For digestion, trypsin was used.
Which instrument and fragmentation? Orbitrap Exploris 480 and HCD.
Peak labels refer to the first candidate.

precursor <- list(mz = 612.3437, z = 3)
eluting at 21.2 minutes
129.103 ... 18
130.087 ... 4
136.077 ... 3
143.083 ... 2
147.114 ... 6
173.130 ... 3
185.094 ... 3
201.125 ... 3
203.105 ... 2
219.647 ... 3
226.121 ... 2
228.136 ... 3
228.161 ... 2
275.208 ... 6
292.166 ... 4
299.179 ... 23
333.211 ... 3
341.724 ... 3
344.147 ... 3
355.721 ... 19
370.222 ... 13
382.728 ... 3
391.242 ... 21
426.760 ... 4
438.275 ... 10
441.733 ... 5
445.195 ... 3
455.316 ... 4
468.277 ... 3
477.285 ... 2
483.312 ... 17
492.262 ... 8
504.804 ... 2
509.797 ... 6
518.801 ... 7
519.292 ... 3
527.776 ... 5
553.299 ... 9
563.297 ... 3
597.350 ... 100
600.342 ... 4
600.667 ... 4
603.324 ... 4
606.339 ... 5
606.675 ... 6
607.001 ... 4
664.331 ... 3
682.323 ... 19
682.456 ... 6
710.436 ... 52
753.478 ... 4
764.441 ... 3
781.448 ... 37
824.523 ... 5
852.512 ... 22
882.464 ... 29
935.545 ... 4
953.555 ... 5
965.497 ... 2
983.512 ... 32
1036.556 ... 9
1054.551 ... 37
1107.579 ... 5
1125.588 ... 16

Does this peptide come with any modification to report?
No modifications to list.

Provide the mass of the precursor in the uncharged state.
The value is 1834.009 Da, the product of (m/z − 1.00728) and 3.

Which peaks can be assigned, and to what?
b5 597.350
b6 710.436
y9 1054.551
y8 983.512
y7 882.464
b5++ 299.179
b8 852.512
b7++ 391.242
b6++ 355.721
y1-H2O 129.103
b4 483.312
y10 1125.588
b3 370.222
y3 438.275
y4 553.299
y8++ 492.262
b10-H2O++ 518.801
y1 147.114
precursor-NH3+++ 606.675
y2 275.208
b9 953.555
y10-H2O 1107.579
y9++ 527.776
y7++ 441.733
precursor-H2O+++ 606.339
b8++ 426.760
int(YK) 292.166
y1-NH3 130.087
a4 455.316
b9-H2O 935.545
int(TT-H2O) 185.094
int(TV) 201.125
int(TV-CO) 173.130
y5-H2O 664.331
int(NI) 228.136
int(VED) 344.147
b7-NH3 764.441
b7-NH3++ 382.728
immonium Y 136.077
b10-NH3++ 519.292
y10++ 563.297
int(TVED) 445.195
b9-H2O++ 468.277
int(TT) 203.105
int(AA) 143.083
b9++ 477.285
y8-H2O 965.497

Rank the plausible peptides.
RVNINIAATTVEDYKK (prob. 99%)